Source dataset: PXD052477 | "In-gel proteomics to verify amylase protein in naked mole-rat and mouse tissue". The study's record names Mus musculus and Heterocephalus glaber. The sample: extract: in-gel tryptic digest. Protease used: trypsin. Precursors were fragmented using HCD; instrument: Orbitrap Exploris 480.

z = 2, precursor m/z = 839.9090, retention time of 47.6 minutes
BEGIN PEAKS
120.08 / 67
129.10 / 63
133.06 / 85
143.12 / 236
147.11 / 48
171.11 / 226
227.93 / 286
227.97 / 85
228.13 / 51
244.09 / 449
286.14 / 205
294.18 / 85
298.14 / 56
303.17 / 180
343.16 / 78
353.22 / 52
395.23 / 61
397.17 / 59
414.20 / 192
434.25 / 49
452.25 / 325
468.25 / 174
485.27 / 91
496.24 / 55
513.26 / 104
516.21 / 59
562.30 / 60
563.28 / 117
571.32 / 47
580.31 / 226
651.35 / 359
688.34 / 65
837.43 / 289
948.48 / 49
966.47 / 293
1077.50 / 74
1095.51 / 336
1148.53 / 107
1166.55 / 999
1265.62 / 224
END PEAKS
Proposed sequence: GLDQVAEEWAQGTFK (confidence 0.99)
Formula: C75H111N19O25 | Calculated monoisotopic mass: 1677.7999 Da | Bonds covered: 13 of 14 | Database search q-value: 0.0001 | Neutral mass: 1677.803 Da | Order not shown by the fragments: G1-L2
Labelled peaks: y1 = 147.11, y2 = 294.18, y3 = 395.23, y4 = 452.25, y5 = 580.31, y6 = 651.35, y7 = 837.43, y8 = 966.47, y9 = 1095.51, y10 = 1166.55, y11 = 1265.62, b2 = 171.11, b3 = 286.14, b4 = 414.20, b5 = 513.26, y1-H2O = 129.10, y4-H2O = 434.25, y5-H2O = 562.30, y5-NH3 = 563.28, y9-H2O = 1077.50, y10-H2O = 1148.53, y12-H2O^2 = 688.34, b4-NH3 = 397.17, b5-NH3 = 496.24, a2 = 143.12, QV internal = 228.13, DQ internal = 244.09, DQV internal = 343.16, AEEW internal = 516.21, imm(F) = 120.08